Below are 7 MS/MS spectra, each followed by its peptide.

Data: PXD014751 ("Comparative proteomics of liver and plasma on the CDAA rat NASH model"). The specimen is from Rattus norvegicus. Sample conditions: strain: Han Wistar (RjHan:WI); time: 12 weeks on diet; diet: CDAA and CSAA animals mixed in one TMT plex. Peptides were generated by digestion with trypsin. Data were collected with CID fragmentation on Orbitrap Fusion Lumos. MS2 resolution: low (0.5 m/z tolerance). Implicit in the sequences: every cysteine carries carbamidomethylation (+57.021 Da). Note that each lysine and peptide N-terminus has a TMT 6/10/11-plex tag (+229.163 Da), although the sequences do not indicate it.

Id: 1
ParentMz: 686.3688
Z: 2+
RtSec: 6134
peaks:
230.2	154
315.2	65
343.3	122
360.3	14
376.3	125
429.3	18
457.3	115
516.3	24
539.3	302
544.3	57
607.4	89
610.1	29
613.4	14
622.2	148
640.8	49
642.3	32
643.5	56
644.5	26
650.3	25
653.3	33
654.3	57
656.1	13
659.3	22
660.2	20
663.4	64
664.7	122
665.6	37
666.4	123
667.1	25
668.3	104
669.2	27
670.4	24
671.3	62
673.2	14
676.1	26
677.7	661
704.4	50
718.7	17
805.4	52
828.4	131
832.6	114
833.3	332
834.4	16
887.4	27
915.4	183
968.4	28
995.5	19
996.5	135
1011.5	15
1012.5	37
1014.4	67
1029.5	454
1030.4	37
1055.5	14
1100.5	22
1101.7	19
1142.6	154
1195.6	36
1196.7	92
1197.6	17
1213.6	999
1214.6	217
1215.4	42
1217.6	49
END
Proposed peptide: LNSCEYK (0.99)
Modifications: only the fixed ones | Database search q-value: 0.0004
Assignments: a1 = 315.2, b1 = 343.3, y1 = 376.3, a2 = 429.3, b2 = 457.3, a3 = 516.3, y2 = 539.3, b3 = 544.3, y3-H2O = 650.3, y3 = 668.3, y3 iso1 = 669.2, prec-H2O^2 = 677.7, b4 = 704.4, a5 = 805.4, y4 = 828.4, b5 = 833.3, b5 iso1 = 834.4, y5 = 915.4, a6 = 968.4, b6 = 996.5, y6-H2O = 1011.5, y6-NH3 = 1012.5, y6 = 1029.5, y6 iso1 = 1030.4

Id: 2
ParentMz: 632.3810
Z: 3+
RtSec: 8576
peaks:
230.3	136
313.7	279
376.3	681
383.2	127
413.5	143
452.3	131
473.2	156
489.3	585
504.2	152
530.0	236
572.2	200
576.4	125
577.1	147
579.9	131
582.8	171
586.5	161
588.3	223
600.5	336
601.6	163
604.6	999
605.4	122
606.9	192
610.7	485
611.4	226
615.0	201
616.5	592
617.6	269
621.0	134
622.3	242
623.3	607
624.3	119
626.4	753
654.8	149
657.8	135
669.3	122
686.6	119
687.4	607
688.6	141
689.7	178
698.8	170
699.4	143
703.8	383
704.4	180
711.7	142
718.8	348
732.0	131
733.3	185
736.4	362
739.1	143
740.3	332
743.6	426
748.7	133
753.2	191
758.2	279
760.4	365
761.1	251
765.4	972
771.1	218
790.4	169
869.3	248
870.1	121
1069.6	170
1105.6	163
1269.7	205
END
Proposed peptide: AVSTVPVADSLHLK (0.99)
Modifications: only the fixed ones | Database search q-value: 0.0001 | Protein: N(G),N(G)-dimethylarginine dimethylaminohydrolase 1 (Ddah1, O08557)
Assignments: y3^2 = 313.7, y1 = 376.3, y2 = 489.3, b4 = 588.3, y9^2 = 604.6, y3 = 626.4, b5-H2O = 669.3, b5 = 687.4, b12^2 = 703.8, y12^2 = 748.7, b13^2 = 760.4, b9 = 1069.6, b11 = 1269.7

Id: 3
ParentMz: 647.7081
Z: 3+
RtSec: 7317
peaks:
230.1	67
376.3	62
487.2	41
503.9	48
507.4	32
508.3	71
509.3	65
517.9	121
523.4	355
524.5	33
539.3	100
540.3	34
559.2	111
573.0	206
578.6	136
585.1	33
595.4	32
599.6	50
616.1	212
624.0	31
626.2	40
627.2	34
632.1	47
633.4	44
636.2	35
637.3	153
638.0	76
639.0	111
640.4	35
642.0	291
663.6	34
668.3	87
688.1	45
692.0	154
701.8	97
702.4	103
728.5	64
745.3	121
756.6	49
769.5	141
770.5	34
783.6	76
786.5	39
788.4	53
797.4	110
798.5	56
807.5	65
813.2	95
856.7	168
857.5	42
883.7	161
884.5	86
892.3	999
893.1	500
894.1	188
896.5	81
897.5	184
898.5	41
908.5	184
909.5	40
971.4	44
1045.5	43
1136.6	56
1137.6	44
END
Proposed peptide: SLEKEVEEYK (0.99)
Modifications: only the fixed ones | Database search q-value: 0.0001 | Protein: Dynamin-2 (Dnm2, P39052)
Assignments: y1 = 376.3, b5^2 = 523.4, y2 = 539.3, y2 iso1 = 540.3, b3 = 559.2, b6^2 = 573.0, b7^2 = 637.3, prec-H2O^3 = 642.0, y3 = 668.3, y7^2 = 692.0, b8^2 = 701.8, y8^2 = 756.6, b9^2 = 783.6, y4 = 797.4, y4 iso1 = 798.5, y9^2 = 813.2, y5 = 896.5, b5 = 1045.5

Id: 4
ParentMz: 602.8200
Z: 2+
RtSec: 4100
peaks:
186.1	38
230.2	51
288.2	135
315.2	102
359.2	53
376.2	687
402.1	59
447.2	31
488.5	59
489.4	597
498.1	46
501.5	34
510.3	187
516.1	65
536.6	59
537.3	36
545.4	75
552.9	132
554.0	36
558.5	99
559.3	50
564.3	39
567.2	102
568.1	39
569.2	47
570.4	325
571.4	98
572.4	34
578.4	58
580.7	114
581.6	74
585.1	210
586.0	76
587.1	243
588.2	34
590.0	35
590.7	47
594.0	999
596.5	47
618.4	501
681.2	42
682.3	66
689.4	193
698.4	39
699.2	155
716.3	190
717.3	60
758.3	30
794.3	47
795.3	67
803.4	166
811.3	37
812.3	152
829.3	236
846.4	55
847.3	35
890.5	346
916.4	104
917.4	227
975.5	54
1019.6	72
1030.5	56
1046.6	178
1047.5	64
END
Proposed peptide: EEVESLNR (0.99)
Modifications: only the fixed ones | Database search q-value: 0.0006 | Protein: Integrator complex subunit 7 (Ints7, A0ABK0LTG8)
Assignments: b1 = 359.2, y3 = 402.1, y4 = 489.4, b3-H2O = 569.2, b3 = 587.1, b3 iso1 = 588.2, prec-H2O^2 = 594.0, y5 = 618.4, b4-H2O = 698.4, y6-H2O or b4-NH3 = 699.2, b4 = 716.3, b5 = 803.4, y7-NH3 = 829.3, y7 = 846.4, y7 iso1 = 847.3, b6 = 916.4, b7 = 1030.5

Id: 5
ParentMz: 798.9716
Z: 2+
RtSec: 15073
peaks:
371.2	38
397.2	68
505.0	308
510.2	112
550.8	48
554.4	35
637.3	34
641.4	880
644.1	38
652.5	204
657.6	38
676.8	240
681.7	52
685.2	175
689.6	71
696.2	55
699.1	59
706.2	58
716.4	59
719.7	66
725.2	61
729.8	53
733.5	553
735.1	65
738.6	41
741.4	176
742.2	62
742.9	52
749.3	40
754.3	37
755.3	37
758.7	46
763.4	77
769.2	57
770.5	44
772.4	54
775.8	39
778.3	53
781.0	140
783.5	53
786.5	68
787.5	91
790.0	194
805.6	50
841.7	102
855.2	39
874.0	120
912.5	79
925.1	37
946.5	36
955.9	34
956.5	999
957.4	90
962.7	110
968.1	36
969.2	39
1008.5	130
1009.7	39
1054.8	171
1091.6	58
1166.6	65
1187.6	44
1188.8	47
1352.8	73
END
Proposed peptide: GIADVTGIPLGEII (0.85)
Modifications: only the fixed ones | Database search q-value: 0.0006 | Protein: Acid ceramidase (Asah1, Q6P7S1)
Assignments: y6 = 641.4, b5 = 685.2, y7 = 754.3, b6 = 786.5, prec-H2O^2 = 790.0, y9 = 912.5, b8 = 956.5, b8 iso1 = 957.4, b10 = 1166.6, b12 = 1352.8

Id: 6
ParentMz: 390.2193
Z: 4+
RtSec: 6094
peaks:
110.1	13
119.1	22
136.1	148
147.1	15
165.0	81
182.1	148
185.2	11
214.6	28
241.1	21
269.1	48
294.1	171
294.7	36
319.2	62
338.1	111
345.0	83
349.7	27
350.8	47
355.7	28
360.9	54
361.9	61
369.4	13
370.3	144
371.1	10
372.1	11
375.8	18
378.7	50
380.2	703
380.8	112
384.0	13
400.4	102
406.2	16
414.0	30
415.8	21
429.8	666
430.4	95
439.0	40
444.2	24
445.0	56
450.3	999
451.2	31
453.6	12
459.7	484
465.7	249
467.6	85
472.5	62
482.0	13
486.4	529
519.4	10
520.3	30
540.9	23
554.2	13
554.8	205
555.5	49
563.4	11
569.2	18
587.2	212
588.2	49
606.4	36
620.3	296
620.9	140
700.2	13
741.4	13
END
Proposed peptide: KGDVLHMHY (0.99)
Modifications: only the fixed ones | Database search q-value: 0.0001
Assignments: Imm-Y = 136.1, y1 = 182.1, y4^2 or b1^2 = 294.1, y2 = 319.2, y5^2 = 350.8, b6^3 = 370.3, b3^2 = 380.2, y6^2 = 400.4, b4^2 = 429.8, y3 = 450.3, y3 iso1 = 451.2, b8^3 = 459.7, y8^2 or b5^2 = 486.4, b6^2 = 554.8, y4 = 587.2, y4 iso1 = 588.2, b7^2 = 620.3

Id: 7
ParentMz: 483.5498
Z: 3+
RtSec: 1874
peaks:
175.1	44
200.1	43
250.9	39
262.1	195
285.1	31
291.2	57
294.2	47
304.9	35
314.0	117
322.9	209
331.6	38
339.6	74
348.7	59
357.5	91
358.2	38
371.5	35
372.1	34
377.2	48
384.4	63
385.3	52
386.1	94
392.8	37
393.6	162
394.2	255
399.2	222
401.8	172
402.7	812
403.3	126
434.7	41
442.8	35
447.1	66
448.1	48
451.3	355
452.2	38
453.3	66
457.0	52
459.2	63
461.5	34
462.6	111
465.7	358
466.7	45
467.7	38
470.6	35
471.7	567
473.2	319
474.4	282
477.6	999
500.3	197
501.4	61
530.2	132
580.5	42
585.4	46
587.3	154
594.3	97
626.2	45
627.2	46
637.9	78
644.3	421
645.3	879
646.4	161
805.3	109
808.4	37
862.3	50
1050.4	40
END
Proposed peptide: AGDGDCGSTHSR (0.99)
Modifications: only the fixed ones | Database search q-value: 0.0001 | Protein: Triokinase/FMN cyclase (Tkfc, Q4KLZ6)
Assignments: y1 = 175.1, y3^2 = 200.1, y2 = 262.1, y5^2 = 294.2, y6^2 = 322.9, b2 = 358.2, y7-H2O^2 = 393.6, y3 = 399.2, y7^2 = 402.7, b6^2 = 403.3, y8-H2O^2 = 451.3, b3 = 473.2, prec-H2O^3 = 477.6, y4 = 500.3, y4 iso1 = 501.4, b4 = 530.2, y5 = 587.3, b10^2 = 594.3, y6-H2O = 626.2, b11^2 = 637.9, y6 = 644.3, b5 = 645.3, b5 iso1 = 646.4, b6 = 805.3, b7 = 862.3, b9 = 1050.4